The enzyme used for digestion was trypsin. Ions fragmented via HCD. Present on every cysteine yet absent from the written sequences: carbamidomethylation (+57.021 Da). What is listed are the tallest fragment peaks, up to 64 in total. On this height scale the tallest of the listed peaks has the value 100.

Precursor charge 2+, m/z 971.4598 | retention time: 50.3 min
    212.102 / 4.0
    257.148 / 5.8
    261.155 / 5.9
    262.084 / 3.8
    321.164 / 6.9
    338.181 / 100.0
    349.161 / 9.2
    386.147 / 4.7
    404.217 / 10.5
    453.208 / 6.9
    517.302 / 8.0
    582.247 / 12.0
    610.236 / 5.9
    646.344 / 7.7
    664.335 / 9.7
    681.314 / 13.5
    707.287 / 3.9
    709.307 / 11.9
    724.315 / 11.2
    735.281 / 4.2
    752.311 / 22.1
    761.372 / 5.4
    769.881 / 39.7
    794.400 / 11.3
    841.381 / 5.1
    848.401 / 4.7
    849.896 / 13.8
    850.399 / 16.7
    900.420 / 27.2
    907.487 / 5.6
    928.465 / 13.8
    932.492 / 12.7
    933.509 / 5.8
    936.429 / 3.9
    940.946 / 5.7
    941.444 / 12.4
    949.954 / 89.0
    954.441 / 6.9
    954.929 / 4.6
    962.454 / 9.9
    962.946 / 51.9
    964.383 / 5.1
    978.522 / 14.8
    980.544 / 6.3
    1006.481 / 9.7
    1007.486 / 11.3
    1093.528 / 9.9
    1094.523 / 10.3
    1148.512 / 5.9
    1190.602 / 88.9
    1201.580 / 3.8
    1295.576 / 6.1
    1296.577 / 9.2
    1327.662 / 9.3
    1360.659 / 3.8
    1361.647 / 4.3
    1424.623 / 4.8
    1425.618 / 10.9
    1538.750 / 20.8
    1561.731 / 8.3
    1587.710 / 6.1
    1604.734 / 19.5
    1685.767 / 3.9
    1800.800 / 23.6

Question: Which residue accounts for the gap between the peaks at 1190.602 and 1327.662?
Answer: For a gap of 137.060, the match is histidine (H), with residue mass 137.059.

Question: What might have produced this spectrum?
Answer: [Carbamyl]-VTCPNHPDAILVEDYR - high, 99%

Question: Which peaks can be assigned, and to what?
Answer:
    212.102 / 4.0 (internal-PN)
    257.148 / 5.8 (none)
    261.155 / 5.9 (none)
    262.084 / 3.8 (internal-TC)
    321.164 / 6.9 (none)
    338.181 / 100.0 (y2)
    349.161 / 9.2 (internal-PNH)
    386.147 / 4.7 (b3-H2O)
    404.217 / 10.5 (none)
    453.208 / 6.9 (y3)
    517.302 / 8.0 (none)
    582.247 / 12.0 (y4)
    610.236 / 5.9 (none)
    646.344 / 7.7 (none)
    664.335 / 9.7 (y11^2)
    681.314 / 13.5 (y5)
    707.287 / 3.9 (none)
    709.307 / 11.9 (none)
    724.315 / 11.2 (a6)
    735.281 / 4.2 (b6-NH3)
    752.311 / 22.1 (b6)
    761.372 / 5.4 (y13-NH3^2)
    769.881 / 39.7 (y13^2)
    794.400 / 11.3 (y6)
    841.381 / 5.1 (y14-NH3^2)
    848.401 / 4.7 (none)
    849.896 / 13.8 (y14^2)
    850.399 / 16.7 (y14^2 isotope)
    900.420 / 27.2 (y15^2)
    907.487 / 5.6 (y7)
    928.465 / 13.8 (none)
    932.492 / 12.7 (none)
    933.509 / 5.8 (none)
    936.429 / 3.9 (none)
    940.946 / 5.7 (none)
    941.444 / 12.4 (none)
    949.954 / 89.0 (none)
    954.441 / 6.9 (none)
    954.929 / 4.6 (none)
    962.454 / 9.9 (prec-H2O^2)
    962.946 / 51.9 (prec-NH3^2)
    964.383 / 5.1 (b8)
    978.522 / 14.8 (y8)
    980.544 / 6.3 (none)
    1006.481 / 9.7 (none)
    1007.486 / 11.3 (none)
    1093.528 / 9.9 (none)
    1094.523 / 10.3 (none)
    1148.512 / 5.9 (b10)
    1190.602 / 88.9 (y10)
    1201.580 / 3.8 (none)
    1295.576 / 6.1 (none)
    1296.577 / 9.2 (none)
    1327.662 / 9.3 (y11)
    1360.659 / 3.8 (b12)
    1361.647 / 4.3 (none)
    1424.623 / 4.8 (none)
    1425.618 / 10.9 (none)
    1538.750 / 20.8 (y13)
    1561.731 / 8.3 (none)
    1587.710 / 6.1 (b14-NH3)
    1604.734 / 19.5 (b14)
    1685.767 / 3.9 (none)
    1800.800 / 23.6 (none)

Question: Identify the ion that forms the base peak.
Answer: m/z 338.181 corresponds to y2, i.e. the last 2 residues (YR), charge 1+.

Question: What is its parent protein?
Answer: Transcription initiation factor IIB (GTF2B, Q00403), residues 13 to 28.